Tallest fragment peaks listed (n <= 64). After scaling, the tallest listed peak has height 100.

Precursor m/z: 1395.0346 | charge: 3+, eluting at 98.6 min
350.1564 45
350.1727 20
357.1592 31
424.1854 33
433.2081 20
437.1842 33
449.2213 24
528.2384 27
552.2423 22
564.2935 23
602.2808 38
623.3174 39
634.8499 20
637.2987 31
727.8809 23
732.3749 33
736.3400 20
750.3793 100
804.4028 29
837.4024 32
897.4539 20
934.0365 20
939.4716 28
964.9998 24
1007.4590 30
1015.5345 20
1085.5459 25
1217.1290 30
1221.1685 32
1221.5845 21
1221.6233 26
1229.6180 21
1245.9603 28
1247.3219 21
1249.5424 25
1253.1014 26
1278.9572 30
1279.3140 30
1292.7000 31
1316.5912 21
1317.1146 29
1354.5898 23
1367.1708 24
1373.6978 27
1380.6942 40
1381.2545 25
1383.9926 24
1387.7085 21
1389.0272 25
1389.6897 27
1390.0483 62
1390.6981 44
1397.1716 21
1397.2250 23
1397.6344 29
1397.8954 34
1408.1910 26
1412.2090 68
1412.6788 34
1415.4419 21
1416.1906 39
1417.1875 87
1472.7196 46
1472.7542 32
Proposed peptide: YWVSTLSTSTLLTNADYITGQISDVADKLEQAESHLGR
Estimated confidence: 0.60
Peak identities:
b2: 350.1564
b3: 449.2213
b5: 637.2987
b6-H2O: 732.3749
b6: 750.3793
b7: 837.4024
y8: 897.4539
b11-H2O: 1221.6233
prec-H2O 3+: 1389.0272
y26 2+: 1416.1906
y27 2+: 1472.7196

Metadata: Organism(s): Adineta vaga. Peptides were generated by digestion with trypsin. Note that the instrument was timsTOF Pro.